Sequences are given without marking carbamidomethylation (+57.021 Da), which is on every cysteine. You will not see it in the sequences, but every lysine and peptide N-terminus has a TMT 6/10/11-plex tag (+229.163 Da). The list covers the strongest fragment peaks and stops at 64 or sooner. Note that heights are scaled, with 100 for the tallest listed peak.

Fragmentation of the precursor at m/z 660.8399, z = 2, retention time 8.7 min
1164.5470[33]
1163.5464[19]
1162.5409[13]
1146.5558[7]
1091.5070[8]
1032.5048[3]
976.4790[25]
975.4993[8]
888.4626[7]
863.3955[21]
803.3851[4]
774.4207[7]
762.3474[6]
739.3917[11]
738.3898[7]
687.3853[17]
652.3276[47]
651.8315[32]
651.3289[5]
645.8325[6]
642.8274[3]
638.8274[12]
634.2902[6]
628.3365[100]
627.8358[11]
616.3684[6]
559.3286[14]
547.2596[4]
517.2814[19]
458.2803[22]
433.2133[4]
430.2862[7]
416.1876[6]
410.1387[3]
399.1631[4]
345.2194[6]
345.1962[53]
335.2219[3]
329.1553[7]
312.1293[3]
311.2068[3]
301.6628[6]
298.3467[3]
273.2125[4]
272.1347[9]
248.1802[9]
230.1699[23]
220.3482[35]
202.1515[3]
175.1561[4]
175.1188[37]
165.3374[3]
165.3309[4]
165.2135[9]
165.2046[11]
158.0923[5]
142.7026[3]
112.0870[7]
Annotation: 175.12 y1 | 433.21 y4 | 547.26 y5 | 634.29 y6 | 762.35 y7 | 863.40 y8 | 976.48 y9 | 345.20 b1 | 458.28 b2 | 559.33 b3 | 687.39 b4 | 774.42 b5 | 888.46 b6 | 975.50 b7 | 1032.50 b8 | 1146.56 b9 | 158.09 y1-NH3 | 272.13 y2-NH3 | 329.16 y3-NH3 | 416.19 y4-NH3 | 430.29 a2 | 651.83 prec-H2O²⁺ | 652.33 prec-NH3²⁺ | 112.09 R-NH3 immonium | 230.17 whole tag
Best match: DITQSNSGNR
Match probability: 0.99
Modified residues: only the fixed ones; Molecular formula: C49[13C]4H90N17[15N]O21; Calculated monoisotopic mass: 1319.6632 Da; Bonds covered: 9 of 9; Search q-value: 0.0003

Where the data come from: Species sampled: Oceanidesulfovibrio marinus. Sample details: run type: fraction series; strain: CS1; material: cells. Proteolysis was carried out with trypsin. The instrument in this experiment was Q Exactive Plus; ions were fragmented by HCD.